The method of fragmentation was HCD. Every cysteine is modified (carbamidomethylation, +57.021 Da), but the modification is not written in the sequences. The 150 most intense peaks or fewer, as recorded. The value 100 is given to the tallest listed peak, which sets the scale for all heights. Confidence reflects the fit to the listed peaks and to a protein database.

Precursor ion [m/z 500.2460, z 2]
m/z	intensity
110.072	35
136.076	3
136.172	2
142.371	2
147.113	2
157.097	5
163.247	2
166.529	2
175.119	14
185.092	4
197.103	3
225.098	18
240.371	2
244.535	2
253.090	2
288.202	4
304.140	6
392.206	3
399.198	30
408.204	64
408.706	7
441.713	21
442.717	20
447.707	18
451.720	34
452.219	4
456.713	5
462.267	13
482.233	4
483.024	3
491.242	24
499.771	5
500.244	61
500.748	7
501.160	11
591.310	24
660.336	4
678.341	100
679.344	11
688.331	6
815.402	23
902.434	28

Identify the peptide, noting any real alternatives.
PSHSESSIR [99%]

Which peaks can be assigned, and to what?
{"175.119": "y1 +R", "288.202": "y2 +I", "462.267": "y4 +SS", "591.310": "y5 +E", "678.341": "y6 +S", "815.402": "y7 +H", "408.204": "y7++", "902.434": "y8 +S", "451.720": "y8++", "185.092": "b2 +PS", "660.336": "y6-H2O", "399.198": "y7-H2O++", "304.140": "b3-H2O", "157.097": "a2", "491.242": "prec-H2O++", "500.244": "prec++", "197.103": "internal-SH-CO", "225.098": "internal-SH", "110.072": "imm(H)", "408.706": "y7++ isotope", "452.219": "y8++ isotope", "500.748": "prec++ isotope", "679.344": "y6 isotope"}

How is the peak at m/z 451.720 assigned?
At m/z 451.720 the ion is y8++, which denotes the last 8 residues (SHSESSIR), charge 2+.

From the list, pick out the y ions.
y1, y2, y4, y5, y6, y7 and y8.

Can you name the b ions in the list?
b2.

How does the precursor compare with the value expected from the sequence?
m/z (calc) = 500.2463; error = -0.7 ppm.